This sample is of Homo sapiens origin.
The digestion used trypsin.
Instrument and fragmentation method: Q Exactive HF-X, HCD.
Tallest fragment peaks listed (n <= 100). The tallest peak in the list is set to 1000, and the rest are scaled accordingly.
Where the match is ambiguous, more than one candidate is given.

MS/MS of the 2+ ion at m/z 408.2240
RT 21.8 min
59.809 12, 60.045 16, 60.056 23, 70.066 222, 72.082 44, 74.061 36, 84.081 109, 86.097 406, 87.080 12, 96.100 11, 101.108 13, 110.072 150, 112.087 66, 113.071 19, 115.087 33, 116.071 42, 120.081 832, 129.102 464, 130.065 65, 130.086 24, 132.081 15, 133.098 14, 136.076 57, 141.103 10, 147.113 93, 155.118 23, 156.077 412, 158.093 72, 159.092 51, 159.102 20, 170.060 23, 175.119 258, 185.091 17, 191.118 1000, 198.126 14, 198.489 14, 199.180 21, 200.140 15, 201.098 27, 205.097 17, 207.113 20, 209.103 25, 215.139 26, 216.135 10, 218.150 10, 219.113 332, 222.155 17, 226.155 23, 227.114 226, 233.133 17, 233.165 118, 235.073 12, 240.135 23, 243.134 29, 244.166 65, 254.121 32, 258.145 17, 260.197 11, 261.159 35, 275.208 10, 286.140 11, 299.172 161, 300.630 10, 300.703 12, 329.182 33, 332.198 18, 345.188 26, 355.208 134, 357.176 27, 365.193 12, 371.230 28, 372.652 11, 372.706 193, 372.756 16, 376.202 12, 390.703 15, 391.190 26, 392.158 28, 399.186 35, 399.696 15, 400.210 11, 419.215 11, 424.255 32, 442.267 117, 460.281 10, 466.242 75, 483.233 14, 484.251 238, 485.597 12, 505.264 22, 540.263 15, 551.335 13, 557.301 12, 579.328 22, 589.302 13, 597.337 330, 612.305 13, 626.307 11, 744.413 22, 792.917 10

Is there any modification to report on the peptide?
No, none.

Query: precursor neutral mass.
From (m/z − 1.00728) × 2 we get 814.433 Da.

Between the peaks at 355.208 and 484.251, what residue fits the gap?
It works out to 129.043, which fits glutamate (E) (residue mass 129.043).

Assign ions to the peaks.
  156.077 y1 +H
  227.114 y2 +A
  355.208 y3 +K
  484.251 y4 +E
  597.337 y5 +L
  299.172 y5^2
  372.706 y6^2 +F
  219.113 b2 +AF
  332.198 b3 +L
  209.103 y2-H2O
  466.242 y4-H2O
  579.328 y5-H2O
  191.118 a2
  200.140 int(KA)
  215.139 int(LE-CO)
  233.165 int(FL-CO)
  240.135 int(EK-H2O)
  243.134 int(LE)
  258.145 int(EK)
  261.159 int(FL)
  329.182 int(EKA)
  371.230 int(LEK)
  442.267 int(LEKA)
  84.081 imm K-NH3
  86.097 imm L/I
  101.108 imm K
  110.072 imm H
  120.081 imm F

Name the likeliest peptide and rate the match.
1. AFLEKAH: 0.99

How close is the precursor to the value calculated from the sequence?
From the calculated m/z, 408.2241, an error of -0.4 ppm follows.